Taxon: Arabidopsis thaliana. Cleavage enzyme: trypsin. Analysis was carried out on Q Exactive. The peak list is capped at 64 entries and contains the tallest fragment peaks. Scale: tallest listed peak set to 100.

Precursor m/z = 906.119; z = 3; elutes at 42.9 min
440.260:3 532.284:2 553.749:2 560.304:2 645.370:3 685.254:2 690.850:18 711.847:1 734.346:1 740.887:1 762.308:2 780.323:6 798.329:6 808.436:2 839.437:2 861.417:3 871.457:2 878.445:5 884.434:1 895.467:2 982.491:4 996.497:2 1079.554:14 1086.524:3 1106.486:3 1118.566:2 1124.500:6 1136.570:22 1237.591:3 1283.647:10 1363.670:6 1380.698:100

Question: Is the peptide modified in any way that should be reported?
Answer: Yes. To report: oxidation on M5.

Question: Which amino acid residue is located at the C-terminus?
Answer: R (arginine).

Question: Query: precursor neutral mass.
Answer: 2715.335 Da, calculated as (m/z − 1.00728) × 3.

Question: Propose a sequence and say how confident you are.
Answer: {"STFDM[Oxidation]SLPTQIVPFGPSSYLSAQAR": "99%"}

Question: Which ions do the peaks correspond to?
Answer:
y5+	532.28
y6+	645.37
b6+	685.25
y13++	690.85
b7-H2O+	780.32
b7+	798.33
y7+	808.44
y8-NH3+	878.45
y8+	895.47
y9+	982.49
y10+	1079.55
b10-H2O+	1106.49
y11-H2O+	1118.57
b10+	1124.50
y11+	1136.57
b11+	1237.59
y12+	1283.65
y13-NH3+	1363.67
y13+	1380.70

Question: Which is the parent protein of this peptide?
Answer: Protein RETICULATA-RELATED 6, chloroplastic (RER6, Q8RWG3), residues 302 to 326; number of other genes with the same peptide: 2.

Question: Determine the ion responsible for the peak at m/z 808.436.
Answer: That's y7+ at m/z 808.436, in other words the last 7 residues (YLSAQAR), charge 1+.

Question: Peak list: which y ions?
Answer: y5, y6, y7, y8, y9, y10, y11, y12 and y13.